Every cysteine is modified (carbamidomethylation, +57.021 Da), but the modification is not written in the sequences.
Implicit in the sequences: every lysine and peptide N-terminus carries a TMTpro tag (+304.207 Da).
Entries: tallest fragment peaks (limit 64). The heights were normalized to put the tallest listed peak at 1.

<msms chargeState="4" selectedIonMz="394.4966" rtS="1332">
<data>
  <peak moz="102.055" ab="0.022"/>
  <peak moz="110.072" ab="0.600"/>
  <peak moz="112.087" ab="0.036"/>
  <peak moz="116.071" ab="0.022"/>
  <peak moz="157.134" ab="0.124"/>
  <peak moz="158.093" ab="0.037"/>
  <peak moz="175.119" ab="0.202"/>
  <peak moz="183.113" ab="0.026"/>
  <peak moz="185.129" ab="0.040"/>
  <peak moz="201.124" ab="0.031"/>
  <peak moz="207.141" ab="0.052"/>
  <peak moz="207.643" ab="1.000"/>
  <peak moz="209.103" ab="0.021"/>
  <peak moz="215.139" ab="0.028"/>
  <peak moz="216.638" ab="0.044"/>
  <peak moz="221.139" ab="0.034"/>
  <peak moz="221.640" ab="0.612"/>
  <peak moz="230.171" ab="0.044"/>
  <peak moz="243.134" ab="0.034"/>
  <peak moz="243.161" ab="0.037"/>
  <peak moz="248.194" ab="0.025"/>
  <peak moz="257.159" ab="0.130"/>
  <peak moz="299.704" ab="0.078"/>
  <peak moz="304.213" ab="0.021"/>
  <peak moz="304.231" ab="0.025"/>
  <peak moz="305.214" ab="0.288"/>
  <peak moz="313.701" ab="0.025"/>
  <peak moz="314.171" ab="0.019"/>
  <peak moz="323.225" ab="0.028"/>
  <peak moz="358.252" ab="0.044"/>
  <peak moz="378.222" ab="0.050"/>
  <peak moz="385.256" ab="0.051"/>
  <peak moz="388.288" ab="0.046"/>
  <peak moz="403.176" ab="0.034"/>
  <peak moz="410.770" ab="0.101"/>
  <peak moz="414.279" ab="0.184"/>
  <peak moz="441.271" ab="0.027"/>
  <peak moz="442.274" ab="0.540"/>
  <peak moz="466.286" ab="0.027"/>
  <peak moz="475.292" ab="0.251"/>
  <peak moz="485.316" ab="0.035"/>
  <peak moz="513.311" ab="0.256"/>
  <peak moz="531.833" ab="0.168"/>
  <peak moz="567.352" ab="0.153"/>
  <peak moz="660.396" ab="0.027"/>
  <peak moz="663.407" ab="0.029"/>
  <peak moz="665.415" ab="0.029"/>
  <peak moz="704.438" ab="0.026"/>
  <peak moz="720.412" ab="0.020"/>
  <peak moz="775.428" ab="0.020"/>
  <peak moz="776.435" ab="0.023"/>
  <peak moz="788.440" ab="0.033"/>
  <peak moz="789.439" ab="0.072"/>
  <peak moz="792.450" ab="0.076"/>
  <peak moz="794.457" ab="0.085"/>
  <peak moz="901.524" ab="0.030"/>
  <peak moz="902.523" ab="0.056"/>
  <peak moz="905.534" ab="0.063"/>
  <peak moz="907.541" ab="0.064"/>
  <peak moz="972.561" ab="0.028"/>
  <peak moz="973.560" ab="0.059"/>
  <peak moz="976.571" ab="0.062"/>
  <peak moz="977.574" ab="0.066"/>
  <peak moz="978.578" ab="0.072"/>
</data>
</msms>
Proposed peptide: HAIEVNKR [0.99]
Modifications: only the fixed ones
Formula: C57[13C]14H121N17[15N]4O18
Backbone bonds with an ion: 6 of 7
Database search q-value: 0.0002
From protein: Cell division cycle protein 23 homolog (CDC23, Q9UJX2)
Position in protein: 390-397
Residues the ladder does not order: V5-N6
Peak identities: b1²⁺ = 221.64; immonium H = 110.07; b1 = 442.27; cleaved tag = 305.21; b2 = 513.31; y5²⁺ = 475.29; y1 = 175.12; a1 = 414.28; y6²⁺ = 531.83; y7²⁺ = 567.35; b2²⁺ = 257.16; internal-AI-CO = 157.13; y4²⁺ = 410.77; b4²⁺ = 378.22; internal-AI = 185.13; y1-NH3 = 158.09; immonium R-NH3 = 112.09; a2 = 485.32; internal-IE = 243.13; internal-IE-CO = 215.14; y5-H2O²⁺ = 466.29; y3-NH3 = 704.44; b3²⁺ = 313.70; immonium E = 102.06; y2²⁺ = 304.21; internal-AIE = 314.17

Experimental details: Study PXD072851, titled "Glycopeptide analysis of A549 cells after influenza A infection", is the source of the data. Sample details: organism: Homo sapiens; influenza A virus; strain: A549; material: cells; fraction: F14. For digestion, trypsin was used. The data were collected using HCD fragmentation.